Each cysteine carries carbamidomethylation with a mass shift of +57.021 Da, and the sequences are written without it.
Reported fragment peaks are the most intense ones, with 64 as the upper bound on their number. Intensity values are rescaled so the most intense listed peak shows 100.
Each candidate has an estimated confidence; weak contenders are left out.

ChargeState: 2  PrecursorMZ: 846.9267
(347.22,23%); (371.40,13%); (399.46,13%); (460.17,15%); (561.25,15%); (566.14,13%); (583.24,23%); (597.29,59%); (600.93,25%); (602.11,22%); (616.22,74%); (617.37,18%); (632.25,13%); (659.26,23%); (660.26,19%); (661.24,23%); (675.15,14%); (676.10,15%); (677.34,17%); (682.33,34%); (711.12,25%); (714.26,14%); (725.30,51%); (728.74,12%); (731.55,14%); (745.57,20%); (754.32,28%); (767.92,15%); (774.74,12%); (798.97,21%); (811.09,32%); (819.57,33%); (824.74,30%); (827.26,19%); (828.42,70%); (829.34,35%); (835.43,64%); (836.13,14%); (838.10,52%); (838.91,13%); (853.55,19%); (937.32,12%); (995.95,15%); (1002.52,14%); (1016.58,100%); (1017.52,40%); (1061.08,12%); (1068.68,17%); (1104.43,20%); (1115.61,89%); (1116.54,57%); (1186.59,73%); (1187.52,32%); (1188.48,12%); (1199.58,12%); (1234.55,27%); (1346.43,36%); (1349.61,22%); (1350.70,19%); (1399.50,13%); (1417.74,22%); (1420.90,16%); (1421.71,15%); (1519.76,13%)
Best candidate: NASAYAVYQQHLATR (prob. 0.99)
Mods: none; Molecular formula: C74H113N23O23; Monoisotopic mass: 1691.8380 Da; Precursor error: +0.5 ppm; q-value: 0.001; Observed mass: 1691.839 Da; Order taken from the database: N1-A2, T14-R15
Matched peaks: 347.22 y3, 460.17 y4, 561.25 b6-NH3, 597.29 y5, 659.26 b7-H2O, 677.34 b7, 711.12 y12^2, 725.30 y6, 754.32 y13^2, 838.10 prec-H2O^2, 853.55 y7, 1016.58 y8, 1017.52 y8 iso1, 1115.61 y9, 1116.54 y9 iso1, 1186.59 y10, 1187.52 y10 iso1, 1346.43 b12, 1349.61 y11, 1350.70 y11 iso1, 1399.50 b13-H2O, 1417.74 b13, 1420.90 y12, 1421.71 y12 iso1

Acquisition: Sample species: Ceratopteris richardii. The sample: run type: fraction series; material: frond extract; extract: native extract, size exclusion chromatography. Protease for the digest: trypsin. These spectra were measured on Orbitrap Fusion. MS2 resolution: low (0.5 m/z tolerance).